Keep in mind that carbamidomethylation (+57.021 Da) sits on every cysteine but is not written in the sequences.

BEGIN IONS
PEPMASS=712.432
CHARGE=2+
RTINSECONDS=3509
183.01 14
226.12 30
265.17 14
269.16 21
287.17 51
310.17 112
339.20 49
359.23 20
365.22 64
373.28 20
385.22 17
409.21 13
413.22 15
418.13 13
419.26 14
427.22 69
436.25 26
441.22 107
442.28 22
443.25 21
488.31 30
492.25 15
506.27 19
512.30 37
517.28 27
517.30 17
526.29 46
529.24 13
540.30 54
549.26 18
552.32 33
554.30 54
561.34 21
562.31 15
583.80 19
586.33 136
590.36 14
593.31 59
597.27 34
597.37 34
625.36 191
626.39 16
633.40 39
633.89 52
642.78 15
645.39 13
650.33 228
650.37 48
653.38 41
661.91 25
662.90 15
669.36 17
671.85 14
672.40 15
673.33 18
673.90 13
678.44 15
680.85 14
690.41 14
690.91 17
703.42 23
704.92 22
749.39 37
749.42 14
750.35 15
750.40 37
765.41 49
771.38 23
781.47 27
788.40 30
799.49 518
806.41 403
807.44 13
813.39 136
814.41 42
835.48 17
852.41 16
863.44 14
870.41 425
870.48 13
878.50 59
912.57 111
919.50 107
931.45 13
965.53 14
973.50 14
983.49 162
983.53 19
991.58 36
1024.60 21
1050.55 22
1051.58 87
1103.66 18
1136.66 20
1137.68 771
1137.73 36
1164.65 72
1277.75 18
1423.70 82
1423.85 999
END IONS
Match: TGKPQIPITDLLK
Confidence: 50%
Next best: TGKPQIPITDLIK - 50%
Mass alone cannot separate the I and L versions.
Observed mass: 1422.849 Da
Peaks accounted for for the leading candidate:
269.16: b3-H2O
287.17: b3
339.20: internal-PQI
373.28: y3
427.22: internal-PITD
436.25: internal-PQIP
443.25: internal-ITDL
488.31: y4
512.30: y9-NH3 2+
517.28: b10-H2O 2+
526.29: b10 2+
540.30: internal-PITDL
597.37: a6
625.36: b6
633.40: y11 2+
661.91: y12 2+
703.42: precursor-H2O 2+
781.47: y7-H2O
799.49: y7
912.57: y8
1051.58: b10
1137.68: y10
1164.65: b11
1277.75: b12
1423.85: precursor

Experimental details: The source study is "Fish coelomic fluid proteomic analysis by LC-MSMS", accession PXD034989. Digestion: trypsin. MS used: timsTOF Pro.